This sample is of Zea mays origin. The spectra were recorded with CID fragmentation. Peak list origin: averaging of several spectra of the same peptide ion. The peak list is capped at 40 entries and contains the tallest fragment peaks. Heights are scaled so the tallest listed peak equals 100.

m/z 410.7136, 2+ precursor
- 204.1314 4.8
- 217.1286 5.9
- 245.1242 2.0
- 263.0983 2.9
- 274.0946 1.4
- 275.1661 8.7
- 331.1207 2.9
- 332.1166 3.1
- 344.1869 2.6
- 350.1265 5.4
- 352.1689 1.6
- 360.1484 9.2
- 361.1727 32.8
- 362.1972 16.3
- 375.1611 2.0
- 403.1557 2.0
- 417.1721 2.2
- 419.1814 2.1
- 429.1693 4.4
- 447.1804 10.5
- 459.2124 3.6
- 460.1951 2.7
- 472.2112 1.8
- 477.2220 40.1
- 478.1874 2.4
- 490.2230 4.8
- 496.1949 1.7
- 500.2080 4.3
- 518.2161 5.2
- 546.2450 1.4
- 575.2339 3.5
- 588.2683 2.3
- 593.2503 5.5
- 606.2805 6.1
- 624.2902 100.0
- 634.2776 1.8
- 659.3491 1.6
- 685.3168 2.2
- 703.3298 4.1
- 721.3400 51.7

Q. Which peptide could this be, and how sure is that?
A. VPFDSAGK
Confidence in the match: 99%

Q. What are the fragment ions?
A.
* 204.1314 = y(2)
* 275.1661 = y(3)
* 362.1972 = y(4)
* 477.2220 = y(5)
* 624.2902 = y(6)
* 721.3400 = y(7)
* 361.1727 = y(7)++
* 344.1869 = b(3)
* 459.2124 = b(4)
* 546.2450 = b(5)
* 460.1951 = y(5)-NH3
* 606.2805 = y(6)-H2O
* 703.3298 = y(7)-H2O
* 352.1689 = y(7)-H2O++
* 217.1286 = PF-CO internal
* 245.1242 = PF internal
* 263.0983 = FD internal
* 274.0946 = DSA internal
* 331.1207 = DSAG internal
* 332.1166 = FDS-H2O internal
* 350.1265 = FDS internal
* 360.1484 = PFD internal
* 447.1804 = PFDS internal
* 518.2161 = PFDSA internal
* 575.2339 = PFDSAG internal

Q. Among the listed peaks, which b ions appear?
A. b3, b4 and b5.

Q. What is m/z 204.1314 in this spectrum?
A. The peak at m/z 204.1314 belongs to y(2), i.e. the last 2 residues (GK), charge 1+.

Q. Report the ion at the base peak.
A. At m/z 624.2902: y(6), corresponding to the last 6 residues (FDSAGK), charge 1+.